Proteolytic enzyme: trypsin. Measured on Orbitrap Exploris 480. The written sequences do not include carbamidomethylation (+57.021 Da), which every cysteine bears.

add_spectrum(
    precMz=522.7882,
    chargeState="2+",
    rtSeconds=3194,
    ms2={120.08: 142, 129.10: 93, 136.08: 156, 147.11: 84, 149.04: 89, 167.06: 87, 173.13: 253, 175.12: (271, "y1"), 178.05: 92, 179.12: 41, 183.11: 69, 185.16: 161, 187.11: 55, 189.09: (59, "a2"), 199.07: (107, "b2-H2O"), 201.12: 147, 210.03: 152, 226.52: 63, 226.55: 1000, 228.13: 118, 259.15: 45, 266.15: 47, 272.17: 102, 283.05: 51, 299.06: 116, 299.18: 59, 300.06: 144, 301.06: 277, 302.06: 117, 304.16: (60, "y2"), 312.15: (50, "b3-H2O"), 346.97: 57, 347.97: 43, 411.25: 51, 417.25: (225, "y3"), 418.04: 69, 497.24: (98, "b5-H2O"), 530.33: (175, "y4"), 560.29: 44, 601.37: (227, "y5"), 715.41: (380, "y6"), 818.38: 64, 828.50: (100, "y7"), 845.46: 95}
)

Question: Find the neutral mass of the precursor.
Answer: 1043.562 Da, i.e. (m/z − 1.00728) × 2.

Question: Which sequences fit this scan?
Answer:
1) ESLNAILER (very strong, 99%)